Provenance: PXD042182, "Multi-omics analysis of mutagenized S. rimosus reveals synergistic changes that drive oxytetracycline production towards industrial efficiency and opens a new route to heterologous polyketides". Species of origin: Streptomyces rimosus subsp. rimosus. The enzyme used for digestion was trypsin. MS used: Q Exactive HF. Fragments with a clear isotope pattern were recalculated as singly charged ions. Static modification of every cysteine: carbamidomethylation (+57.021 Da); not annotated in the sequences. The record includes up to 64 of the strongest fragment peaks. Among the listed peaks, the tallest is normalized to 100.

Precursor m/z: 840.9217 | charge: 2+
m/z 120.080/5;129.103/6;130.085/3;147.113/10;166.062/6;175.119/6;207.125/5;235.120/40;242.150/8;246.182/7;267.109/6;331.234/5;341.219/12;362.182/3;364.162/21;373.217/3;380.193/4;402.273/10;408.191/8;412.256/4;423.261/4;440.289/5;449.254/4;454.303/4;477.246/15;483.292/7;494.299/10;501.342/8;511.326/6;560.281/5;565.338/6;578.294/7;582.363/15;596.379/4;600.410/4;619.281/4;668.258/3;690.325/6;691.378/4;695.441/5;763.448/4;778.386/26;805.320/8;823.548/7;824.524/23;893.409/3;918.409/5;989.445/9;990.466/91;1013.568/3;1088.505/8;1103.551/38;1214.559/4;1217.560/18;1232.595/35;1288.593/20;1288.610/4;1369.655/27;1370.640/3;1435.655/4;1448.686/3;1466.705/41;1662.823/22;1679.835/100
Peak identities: [(1288.593, "b(13)"), (1217.560, "b(12)"), (147.113, "y(1)"), (989.445, "b(10)"), (1088.505, "b(11)"), (805.320, "b(8)"), (246.182, "y(2)"), (129.103, "y(1)-H2O"), (918.409, "b(9)"), (120.080, "imm(F)"), (763.448, "y(7)"), (1435.655, "b(14)"), (130.085, "y(1)-NH3"), (1013.568, "y(9)"), (668.258, "b(7)")]
First choice: AGASEDHHIAVEAFVK
ID confidence: strong
Mods: none; Elemental formula: C74H113N21O24; Precursor mass error: +1.3 ppm; Matched intensity: 14%; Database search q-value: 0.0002; Organism: Streptomyces rimosus; Neutral mass: 1679.829 Da; Stretches of unproven order: A1-H7
Another precursor seems to contribute: LTPHELPDYGNAPTR (2+, m/z 840.92): y(1) 175.119, y(3) 373.217, b(4) 449.254, b(5) 578.294, b(6) 691.378, y(7) 778.386, y(8) 893.409, y(9) 990.466, y(10) 1103.551, y(11) 1232.595, y(12) 1369.655, y(13) 1466.705